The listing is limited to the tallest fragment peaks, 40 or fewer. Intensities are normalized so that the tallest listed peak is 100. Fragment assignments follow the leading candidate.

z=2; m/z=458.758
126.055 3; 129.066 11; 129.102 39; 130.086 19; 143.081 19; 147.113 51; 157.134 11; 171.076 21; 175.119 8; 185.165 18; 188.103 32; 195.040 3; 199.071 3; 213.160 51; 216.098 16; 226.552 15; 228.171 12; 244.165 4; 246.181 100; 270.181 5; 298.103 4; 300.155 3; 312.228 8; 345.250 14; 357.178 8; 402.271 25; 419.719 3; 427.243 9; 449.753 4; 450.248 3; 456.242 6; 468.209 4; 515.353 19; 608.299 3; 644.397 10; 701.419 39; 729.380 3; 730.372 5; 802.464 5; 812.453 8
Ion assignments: y1+ +K (147.113) | y2+ +V (246.181) | y3+ +V (345.250) | y4+ +G (402.271) | y5+ +I (515.353) | y6+ +E (644.397) | y7+ +G (701.419) | y8+ +T (802.464) | b2+ +NT (216.098) | y1-H2O+ (129.102) | y1-NH3+ (130.086) | y2-H2O+ (228.171) | b2-NH3+ (199.071) | a2+ (188.103) | prec-H2O++ (449.753) | prec-NH3++ (450.248) | internal IGV (270.181) | internal GEI (300.155) | internal GEIG (357.178)
Peptide: NTGEIGVVK
Estimated confidence: 99%
Not ruled out: none found
Explained intensity: 65% | Precursor neutral mass: 915.501 Da

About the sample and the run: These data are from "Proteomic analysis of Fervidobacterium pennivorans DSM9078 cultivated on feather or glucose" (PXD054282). Sample: Fervidobacterium pennivorans DSM 9078. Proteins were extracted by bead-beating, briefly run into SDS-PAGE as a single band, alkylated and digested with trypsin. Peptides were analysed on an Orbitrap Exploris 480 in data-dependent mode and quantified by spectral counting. The sample: strain: DSM 9078; genome: CP003260. The peptides come from proteins digested with trypsin. Acquisition instrument: Orbitrap Exploris 480.